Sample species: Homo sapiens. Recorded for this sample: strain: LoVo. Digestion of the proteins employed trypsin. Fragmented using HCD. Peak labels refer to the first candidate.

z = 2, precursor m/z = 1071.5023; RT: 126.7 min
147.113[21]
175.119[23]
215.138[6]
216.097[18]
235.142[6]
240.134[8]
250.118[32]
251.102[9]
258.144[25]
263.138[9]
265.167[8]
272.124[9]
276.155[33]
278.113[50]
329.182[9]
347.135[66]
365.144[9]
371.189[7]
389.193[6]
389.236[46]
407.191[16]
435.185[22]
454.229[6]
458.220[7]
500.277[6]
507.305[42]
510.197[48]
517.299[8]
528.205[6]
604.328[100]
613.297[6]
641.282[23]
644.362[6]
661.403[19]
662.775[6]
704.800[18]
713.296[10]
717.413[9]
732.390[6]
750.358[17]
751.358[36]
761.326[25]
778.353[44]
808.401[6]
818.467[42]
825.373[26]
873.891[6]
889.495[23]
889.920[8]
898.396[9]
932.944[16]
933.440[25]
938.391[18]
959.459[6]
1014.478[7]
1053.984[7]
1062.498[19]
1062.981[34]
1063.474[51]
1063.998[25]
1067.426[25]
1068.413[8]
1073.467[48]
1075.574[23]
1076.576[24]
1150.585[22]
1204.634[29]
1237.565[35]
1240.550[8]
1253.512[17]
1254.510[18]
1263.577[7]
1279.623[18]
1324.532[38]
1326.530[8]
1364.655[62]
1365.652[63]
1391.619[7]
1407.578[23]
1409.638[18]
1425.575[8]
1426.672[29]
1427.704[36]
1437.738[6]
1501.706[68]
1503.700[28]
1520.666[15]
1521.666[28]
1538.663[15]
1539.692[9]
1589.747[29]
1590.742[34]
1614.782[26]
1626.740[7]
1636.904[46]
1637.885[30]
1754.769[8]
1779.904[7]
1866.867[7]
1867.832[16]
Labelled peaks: y1 = 147.113, y2 = 276.155, y3 = 389.236, y4 = 517.299, y5 = 604.328, y6 = 717.413, y7 = 818.467, y8 = 889.495, y9 = 1075.574, y10 = 1204.634, y11 = 1364.655, y12 = 1501.706, y12²⁺ = 751.358, y13 = 1614.782, y15²⁺ = 932.944, y16²⁺ = 1014.478, b2 = 278.113, b3 = 365.144, b4 = 528.205, b5 = 641.282, b6 = 778.353, b7 = 938.391, b8 = 1067.426, b9 = 1253.512, b10 = 1324.532, b10²⁺ = 662.775, b11 = 1425.575, b11²⁺ = 713.296, b12 = 1538.663, b15 = 1866.867, y2-H2O = 258.144, y4-NH3 = 500.277, b3-H2O = 347.135, b4-H2O = 510.197, b6-NH3 = 761.326, b11-H2O = 1407.578, b12-H2O = 1520.666, b12-NH3 = 1521.666, a2 = 250.118, a5 = 613.297, a6 = 750.358, prec-H2O²⁺ = 1062.498, prec-NH3²⁺ = 1062.981, int. TI = 215.138, int. SQ = 216.097, int. YS = 251.102, int. ISQ = 329.182, int. QLE = 371.189, int. SQLE = 458.220, y15²⁺ M+1 = 933.440, prec-NH3²⁺ M+1 = 1063.474, y9 M+1 = 1076.576, b9 M+1 = 1254.510, y11 M+1 = 1365.652
Top hit: NYSYLHC[Carbamidomethyl]EWATISQLEK
ID confidence: secure
Chemical formula: C96H140N24O30S; Theoretical neutral mass: 2140.9888 Da; Intensity explained: 65%; From protein: Chromodomain-helicase-DNA-binding protein 8 (CHD8, Q9HCK8); Taxon: Homo sapiens; Observed mass: 2140.990 Da; Stretches of unproven order: none